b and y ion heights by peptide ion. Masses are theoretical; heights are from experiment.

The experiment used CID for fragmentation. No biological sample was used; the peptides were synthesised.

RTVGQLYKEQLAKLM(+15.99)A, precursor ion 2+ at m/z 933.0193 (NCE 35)
350.174 3 y3
357.224 3 b3
414.246 3 b4
478.269 8 y4
542.305 5 b5
549.307 5 y5
655.389 10 b6
658.870 3 b11++
662.391 5 y6
694.388 10 b12++
758.436 46 b13++
790.449 8 y7
814.978 100 b14++
818.452 23 b7
854.969 3 y15++
888.495 64 b15++
919.492 8 y8
946.547 13 b8
1047.587 10 y9
1075.589 13 b9
1203.648 8 b10
1210.650 3 y10
1316.732 15 b11
1387.769 18 b12
1515.864 5 b13

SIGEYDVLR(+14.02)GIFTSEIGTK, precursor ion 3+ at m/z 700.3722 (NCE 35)
387.187 1 b4
441.732 1 y8++
524.277 4 b9++
547.309 1 y5
550.251 2 b5
552.788 2 b10++
609.330 13 b11++
611.843 4 y11++
634.341 2 y6
665.278 1 b6
668.385 4 y12++
682.864 4 b12++
717.919 1 y13++
733.388 2 b13++
735.388 5 y7
775.433 5 y14++
776.904 1 b14++
841.425 1 b15++
856.965 15 y15++
882.457 15 y8
897.967 1 b16++
921.486 2 y16++
926.478 1 b17++
949.997 100 y17++
1052.562 3 y10
1104.568 1 b10

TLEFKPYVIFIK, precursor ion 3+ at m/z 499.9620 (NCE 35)
215.139 15 b2
344.182 2 b3
407.265 1 y3
440.271 2 y7++
491.250 4 b4
520.349 2 y4
577.852 10 y9++
619.345 2 b5
642.374 100 y10++
698.916 8 y11++
879.461 3 b7

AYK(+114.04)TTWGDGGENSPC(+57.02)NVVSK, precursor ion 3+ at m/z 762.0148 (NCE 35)
234.145 6 y2
235.108 2 b2
333.213 12 y3
402.208 29 y7++
432.282 5 y4
433.214 2 b6++
445.724 7 y8++
461.725 1 b7++
477.246 25 b3
502.745 8 y9++
519.238 3 b8++
546.325 7 y5
547.749 2 b9++
567.266 5 y10++
576.259 3 b10++
578.293 12 b4
595.777 3 y11++
624.288 8 y12++
640.781 11 b11++
679.341 18 b5
681.801 5 y13++
697.802 23 b12++
706.355 8 y6
710.312 34 y14++
741.318 48 b13++
789.845 3 b14++
803.408 100 y7
853.876 11 y16++
865.420 20 b6
869.860 3 b15++
890.440 20 y8
904.399 31 y17++
922.442 8 b7
926.881 3 b16++
976.416 11 b17++
1004.483 16 y9
1025.950 37 b18++
1037.469 9 b8
1069.466 7 b19++
1094.490 4 b9
1107.000 1 y19++
1133.526 3 y10
1151.512 2 b10
1190.547 1 y11
1247.568 2 y12
1280.554 9 b11
1394.597 4 b12
1481.629 5 b13

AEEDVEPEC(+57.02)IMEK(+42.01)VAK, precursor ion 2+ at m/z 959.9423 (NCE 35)
317.218 1 y3
445.157 2 b4
487.324 2 y4
544.225 9 b5
616.366 3 y5
623.812 4 y10++
673.268 22 b6
688.333 1 y11++
737.868 2 y12++
747.407 7 y6
770.320 4 b7
795.381 3 y13++
851.371 3 b14++
859.902 6 y14++
860.491 5 y7
886.890 5 b15++
899.363 3 b8
924.424 2 y15++
1020.522 4 y8
1059.394 3 b9
1149.564 3 y9
1246.617 100 y10
1303.518 4 b11
1375.660 37 y11
1432.561 2 b12
1474.728 2 y12
1701.735 2 b14
1772.772 4 b15

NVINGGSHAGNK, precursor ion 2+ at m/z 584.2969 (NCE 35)
214.119 14 b2
261.156 31 y2
318.177 10 y3
327.203 14 b3
389.214 7 y4
421.199 2 y9++
441.246 5 b4
454.223 12 b10++
477.741 55 y10++
498.267 7 b5
526.273 7 y5
527.275 38 y11++
613.305 5 y6
670.327 7 y7
727.348 19 y8
779.379 2 b8
841.391 40 y9
850.417 7 b9
907.438 100 b10
954.475 40 y10
1021.481 14 b11

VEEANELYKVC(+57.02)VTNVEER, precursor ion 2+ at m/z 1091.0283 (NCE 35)
358.161 3 b3
429.198 1 b4
433.204 7 y3
532.273 4 y4
543.241 2 b5
617.316 1 y10++
646.315 8 y5
668.316 2 b11++
672.284 6 b6
747.363 26 y6
755.390 2 y12++
768.374 6 b13++
785.368 6 b7
819.911 3 y13++
846.432 16 y7
876.933 8 y14++
912.451 24 y15++
948.431 10 b8
976.973 37 y16++
1006.462 100 y8
1041.494 6 y17++
1076.526 3 b9
1105.531 62 y9
1175.594 32 b10
1233.626 58 y10
1335.625 6 b11
1396.689 50 y11
1434.693 5 b12
1509.773 18 y12
1535.741 1 b13
1638.816 5 y13
1649.784 2 b14
1748.852 2 b15
1752.859 2 y14
1877.895 3 b16

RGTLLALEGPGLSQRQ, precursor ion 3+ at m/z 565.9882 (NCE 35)
303.178 17 y2
316.180 3 y5++
363.237 17 b7++
393.217 97 y7++
421.728 73 y8++
428.262 37 b4
431.236 27 y3
456.269 33 b9++
486.249 13 y9++
504.795 10 b10++
518.268 80 y4
533.306 53 b11++
541.346 13 b5
542.791 10 y10++
589.848 80 b12++
612.383 27 b6
631.352 17 y5
633.364 53 b13++
634.852 13 y12++
688.374 23 y6
691.394 10 y13++
697.394 27 b14++
725.467 20 b7
775.444 100 b15++
785.426 37 y7
842.448 23 y8
854.509 27 b8
911.531 40 b9
971.490 7 y9
1065.605 7 b11

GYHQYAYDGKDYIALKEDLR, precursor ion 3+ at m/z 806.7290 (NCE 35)
288.203 35 y2
325.140 1 b5++
330.687 1 y5++
358.151 5 b3
387.229 1 y6++
403.230 2 y3
442.190 1 b7++
486.210 10 b4
499.704 2 b8++
528.214 3 b9++
532.273 6 y4
560.822 5 y9++
592.262 2 b10++
618.335 3 y10++
649.273 12 b5
660.367 13 y5
682.383 4 y11++
710.893 11 y12++
720.310 7 b6
731.307 8 b12++
768.407 4 y13++
773.452 11 y6
787.849 3 b13++
823.368 6 b14++
844.489 14 y7
849.938 6 y14++
879.910 4 b15++
883.373 6 b7
885.457 19 y15++
943.957 3 b16++
957.573 3 y8
966.989 24 y16++
998.400 10 b8
1008.479 6 b17++
1031.018 12 y17++
1055.422 1 b9
1065.992 100 b18++
1099.547 1 y18++
1120.636 2 y9
1122.534 3 b19++
1183.517 3 b10
1235.663 2 y10
1298.544 2 b11
1574.691 1 b13
1645.728 1 b14